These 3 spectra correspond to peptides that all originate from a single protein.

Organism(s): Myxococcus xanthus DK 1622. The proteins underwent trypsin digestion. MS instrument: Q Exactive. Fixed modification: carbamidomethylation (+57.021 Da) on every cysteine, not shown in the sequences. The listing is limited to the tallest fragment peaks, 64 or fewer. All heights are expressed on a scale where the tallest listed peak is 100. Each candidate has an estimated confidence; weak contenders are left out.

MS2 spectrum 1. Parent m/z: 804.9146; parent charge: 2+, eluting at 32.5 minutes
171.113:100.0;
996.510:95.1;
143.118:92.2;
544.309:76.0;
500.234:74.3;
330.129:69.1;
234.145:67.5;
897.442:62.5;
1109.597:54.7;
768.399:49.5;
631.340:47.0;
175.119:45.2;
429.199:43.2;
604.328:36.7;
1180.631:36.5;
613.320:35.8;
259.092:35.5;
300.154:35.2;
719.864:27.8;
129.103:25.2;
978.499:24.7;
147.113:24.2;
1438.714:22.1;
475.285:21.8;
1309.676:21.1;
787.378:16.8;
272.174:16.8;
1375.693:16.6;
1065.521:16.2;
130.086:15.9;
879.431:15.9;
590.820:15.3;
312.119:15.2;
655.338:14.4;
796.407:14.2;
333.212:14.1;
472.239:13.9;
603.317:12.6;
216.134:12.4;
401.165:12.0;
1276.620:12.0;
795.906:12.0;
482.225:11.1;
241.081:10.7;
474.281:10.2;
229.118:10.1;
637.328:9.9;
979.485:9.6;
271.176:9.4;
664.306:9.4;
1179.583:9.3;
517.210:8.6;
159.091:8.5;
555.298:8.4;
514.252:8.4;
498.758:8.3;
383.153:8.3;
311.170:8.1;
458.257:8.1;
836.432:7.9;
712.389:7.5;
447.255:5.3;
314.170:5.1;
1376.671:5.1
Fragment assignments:
* 147.113 = y1 +K
* 234.145 = y2 +S
* 333.212 = y3 +V
* 447.255 = y4 +N
* 544.309 = y5 +P
* 631.340 = y6 +S
* 768.399 = y7 +H
* 897.442 = y8 +E
* 996.510 = y9 +V
* 498.758 = y9 2+
* 1109.597 = y10 +I
* 555.298 = y10 2+
* 1180.631 = y11 +A
* 590.820 = y11 2+
* 1309.676 = y12 +E
* 655.338 = y12 2+
* 1438.714 = y13 +E
* 719.864 = y13 2+
* 171.113 = b2 +AV
* 300.154 = b3 +E
* 429.199 = b4 +E
* 500.234 = b5 +A
* 613.320 = b6 +I
* 712.389 = b7 +V
* 1065.521 = b10 +EHS
* 1276.620 = b12 +PN
* 1375.693 = b13 +V
* 129.103 = y1-H2O
* 130.086 = y1-NH3
* 216.134 = y2-H2O
* 879.431 = y8-H2O
* 979.485 = y9-NH3
* 482.225 = b5-H2O
* 143.118 = a2
* 472.239 = a5
* 795.906 = precursor-H2O 2+
* 796.407 = precursor-NH3 2+
* 229.118 = int(VE)
* 241.081 = int(EE-H2O)
* 259.092 = int(EE)
* 311.170 = int(PNV)
* 312.119 = int(EEA-H2O)
* 314.170 = int(EAI)
* 330.129 = int(EEA)
Rank 1: AVEEAIVEHSPNVSK - 99%

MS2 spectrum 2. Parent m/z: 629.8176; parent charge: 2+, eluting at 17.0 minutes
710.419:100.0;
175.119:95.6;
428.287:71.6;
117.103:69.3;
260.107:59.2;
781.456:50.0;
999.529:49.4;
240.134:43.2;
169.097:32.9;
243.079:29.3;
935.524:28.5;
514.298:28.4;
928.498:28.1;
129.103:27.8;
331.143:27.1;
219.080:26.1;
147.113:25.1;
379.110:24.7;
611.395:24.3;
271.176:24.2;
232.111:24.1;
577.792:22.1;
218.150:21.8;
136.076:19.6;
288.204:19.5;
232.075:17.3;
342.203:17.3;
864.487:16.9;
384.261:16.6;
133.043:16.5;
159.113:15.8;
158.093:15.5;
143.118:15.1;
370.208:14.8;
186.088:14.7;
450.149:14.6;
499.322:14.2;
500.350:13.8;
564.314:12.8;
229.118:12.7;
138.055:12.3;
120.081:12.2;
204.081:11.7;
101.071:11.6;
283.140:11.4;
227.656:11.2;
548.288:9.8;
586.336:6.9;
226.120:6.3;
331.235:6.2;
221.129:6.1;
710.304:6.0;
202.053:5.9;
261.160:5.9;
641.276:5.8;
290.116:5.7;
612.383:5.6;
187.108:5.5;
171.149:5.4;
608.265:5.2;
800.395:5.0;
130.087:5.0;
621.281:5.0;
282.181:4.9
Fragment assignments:
* 147.113 = y1 +K
* 218.150 = y2 +A
* 331.235 = y3 +L
* 428.287 = y4 +P
* 499.322 = y5 +A
* 710.419 = y7 +PN
* 781.456 = y8 +A
* 928.498 = y9 +M[Oxidation]
* 999.529 = y10 +A
* 260.107 = b2 +VC
* 331.143 = b3 +A
* 129.103 = y1-H2O
* 130.087 = y1-NH3
* 864.487 = y9-CH4SO
* 935.524 = y10-CH4SO
* 232.111 = a2
* 282.181 = int(APL)
* 283.140 = int(APN)
* 290.116 = int(AM[Oxidation]A)
* 379.110 = int(CAM[Oxidation])
* 450.149 = int(CAM[Oxidation]A)
* 564.314 = int(PNAPLA)
* 133.043 = Imm-C(cam)
Rank 1: VCAM[Oxidation]APNAPLAK - 99%

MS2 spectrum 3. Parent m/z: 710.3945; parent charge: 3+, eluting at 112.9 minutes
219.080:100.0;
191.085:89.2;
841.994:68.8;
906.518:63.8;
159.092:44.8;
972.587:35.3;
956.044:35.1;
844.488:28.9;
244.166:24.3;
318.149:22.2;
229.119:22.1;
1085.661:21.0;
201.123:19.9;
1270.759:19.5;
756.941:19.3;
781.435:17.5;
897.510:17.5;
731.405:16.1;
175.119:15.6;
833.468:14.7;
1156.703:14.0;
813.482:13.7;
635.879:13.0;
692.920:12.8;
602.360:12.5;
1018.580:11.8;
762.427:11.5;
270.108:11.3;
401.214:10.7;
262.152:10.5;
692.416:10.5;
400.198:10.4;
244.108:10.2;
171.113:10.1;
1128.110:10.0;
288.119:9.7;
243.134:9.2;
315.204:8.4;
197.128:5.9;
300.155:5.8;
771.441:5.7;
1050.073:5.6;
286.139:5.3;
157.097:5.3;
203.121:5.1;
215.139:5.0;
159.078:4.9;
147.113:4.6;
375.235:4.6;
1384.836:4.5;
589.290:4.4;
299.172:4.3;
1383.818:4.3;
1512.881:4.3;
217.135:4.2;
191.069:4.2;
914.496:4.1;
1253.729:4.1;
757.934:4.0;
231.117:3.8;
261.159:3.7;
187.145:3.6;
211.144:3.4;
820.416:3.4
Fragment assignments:
* 175.119 = y1 +R
* 262.152 = y2 +S
* 375.235 = y3 +L
* 602.360 = y5 +NL
* 731.405 = y6 +E
* 844.488 = y7 +L
* 972.587 = y8 +K
* 1085.661 = y9 +L
* 1156.703 = y10 +A
* 1270.759 = y11 +N
* 635.879 = y11 2+
* 1383.818 = y12 +L
* 692.416 = y12 2+
* 1512.881 = y13 +E
* 756.941 = y13 2+
* 813.482 = y14 2+ +L
* 841.994 = y15 2+ +G
* 906.518 = y16 2+ +E
* 956.044 = y17 2+ +V
* 219.080 = b2 +SM
* 318.149 = b3 +V
* 1253.729 = y11-NH3
* 833.468 = y15-NH3 2+
* 897.510 = y16-H2O 2+
* 191.085 = a2
* 171.113 = int(GL)
* 201.123 = int(LS)
* 203.121 = int(MV-CO)
* 215.139 = int(LE-CO)
* 229.119 = int(VE)
* 231.117 = int(MV)
* 243.134 = int(LE)
* 286.139 = int(VEG)
* 299.172 = int(LNA)
* 300.155 = int(EGL)
* 692.920 = y12 2+ 13C
Rank 1: SMVEGLELNALKLENLLSR - 99%

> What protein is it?
MotA/TolQ/ExbB proton channel family protein (MXAN_3003, Q1D811).

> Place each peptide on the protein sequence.
VCAMAPNAPLAK (105-116), AVEEAIVEHSPNVSK (135-149), SMVEGLELNALKLENLLSR (226-244).

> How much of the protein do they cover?
18% of the sequence (46 out of 260 residues).